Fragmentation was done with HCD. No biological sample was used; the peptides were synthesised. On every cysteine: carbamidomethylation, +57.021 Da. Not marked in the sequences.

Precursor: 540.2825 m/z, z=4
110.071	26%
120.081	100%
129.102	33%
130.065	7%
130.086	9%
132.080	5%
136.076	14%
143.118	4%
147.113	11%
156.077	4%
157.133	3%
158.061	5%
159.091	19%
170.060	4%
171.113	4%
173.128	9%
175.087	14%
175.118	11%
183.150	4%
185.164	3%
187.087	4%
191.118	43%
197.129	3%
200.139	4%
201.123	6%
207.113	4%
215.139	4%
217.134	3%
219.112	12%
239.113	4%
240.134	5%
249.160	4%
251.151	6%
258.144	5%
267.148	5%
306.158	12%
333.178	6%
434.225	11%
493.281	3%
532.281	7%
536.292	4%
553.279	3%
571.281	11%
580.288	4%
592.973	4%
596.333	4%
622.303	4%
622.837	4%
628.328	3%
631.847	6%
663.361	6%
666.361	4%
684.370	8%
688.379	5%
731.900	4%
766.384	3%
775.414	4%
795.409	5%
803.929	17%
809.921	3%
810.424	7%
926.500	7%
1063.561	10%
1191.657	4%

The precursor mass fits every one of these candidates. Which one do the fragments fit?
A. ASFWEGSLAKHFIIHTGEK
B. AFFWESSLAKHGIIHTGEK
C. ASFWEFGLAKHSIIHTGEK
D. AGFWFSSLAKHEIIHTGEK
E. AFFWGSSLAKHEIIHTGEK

E, peptide AFFWGSSLAKHEIIHTGEK. Matched b and y ions per candidate: 6 for A, 10 for B, 6 for C, 15 for D and 18 for E.

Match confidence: 99%
Identified fragments: 147.113 -> y1, 333.178 -> y3, 434.225 -> y4, 571.281 -> y5, 684.370 -> y6, 926.500 -> y8, 1063.561 -> y9, 532.281 -> y9^2+, 1191.657 -> y10, 596.333 -> y10^2+, 631.847 -> y11^2+, 688.379 -> y12^2+, 731.900 -> y13^2+, 775.414 -> y14^2+, 803.929 -> y15^2+, 536.292 -> y15^3+, 219.112 -> b2, 628.328 -> b17^3+, 129.102 -> y1-H2O, 130.086 -> y1-NH3, 258.144 -> y2-H2O, 553.279 -> y5-H2O, 666.361 -> y6-H2O, 622.837 -> y11-H2O^2+, 795.409 -> y15-NH3^2+, 191.118 -> a2, 173.128 -> internal-SL-CO, 200.139 -> internal-AK, 201.123 -> internal-SL, 239.113 -> internal-HT, 251.151 -> internal-IH, 493.281 -> internal-HEII, 110.071 -> immonium H, 120.081 -> immonium F, 159.091 -> immonium W